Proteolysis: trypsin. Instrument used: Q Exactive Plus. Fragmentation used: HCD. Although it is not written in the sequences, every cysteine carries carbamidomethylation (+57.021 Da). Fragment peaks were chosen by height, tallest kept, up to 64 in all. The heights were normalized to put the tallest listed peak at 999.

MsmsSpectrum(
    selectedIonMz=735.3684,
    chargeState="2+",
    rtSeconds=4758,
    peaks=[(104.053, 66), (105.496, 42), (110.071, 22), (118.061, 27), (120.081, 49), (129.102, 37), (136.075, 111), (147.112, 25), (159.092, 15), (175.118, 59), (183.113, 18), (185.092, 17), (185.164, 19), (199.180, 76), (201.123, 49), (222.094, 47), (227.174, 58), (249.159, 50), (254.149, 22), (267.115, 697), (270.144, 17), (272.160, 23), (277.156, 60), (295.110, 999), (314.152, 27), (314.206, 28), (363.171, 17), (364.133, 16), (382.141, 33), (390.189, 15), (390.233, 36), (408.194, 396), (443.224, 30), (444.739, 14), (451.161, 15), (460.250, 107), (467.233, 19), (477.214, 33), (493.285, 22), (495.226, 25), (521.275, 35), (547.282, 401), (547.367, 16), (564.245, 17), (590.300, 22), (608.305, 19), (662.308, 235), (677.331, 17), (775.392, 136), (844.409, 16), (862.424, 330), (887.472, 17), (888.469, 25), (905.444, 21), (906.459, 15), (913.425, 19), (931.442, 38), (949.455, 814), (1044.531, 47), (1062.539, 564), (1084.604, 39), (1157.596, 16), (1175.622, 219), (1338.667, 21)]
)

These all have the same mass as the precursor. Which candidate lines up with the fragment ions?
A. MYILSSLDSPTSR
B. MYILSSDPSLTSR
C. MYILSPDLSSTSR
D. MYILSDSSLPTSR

(A)
Series b and y, matched ions: 13 for A, 11 for B, 10 for C and 11 for D.

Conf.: secure
Fragment assignments:
* 104.053 = immonium M
* 136.075 = immonium Y
* 175.118 = y1
* 183.113 = LS-H2O internal
* 185.092 = SP internal
* 199.180 = IL-CO internal
* 201.123 = LS internal
* 227.174 = IL internal
* 249.159 = YI-CO internal
* 267.115 = a2
* 277.156 = YI internal
* 295.110 = b2
* 314.206 = ILS internal
* 408.194 = b3
* 443.224 = y4-NH3
* 460.250 = y4
* 493.285 = a4
* 521.275 = b4
* 547.282 = y5
* 590.300 = b5-H2O
* 608.305 = b5
* 662.308 = y6
* 677.331 = b6-H2O
* 775.392 = y7
* 844.409 = y8-H2O
* 862.424 = y8
* 905.444 = b8-H2O
* 931.442 = y9-H2O
* 949.455 = y9
* 1044.531 = y10-H2O
* 1062.539 = y10
* 1175.622 = y11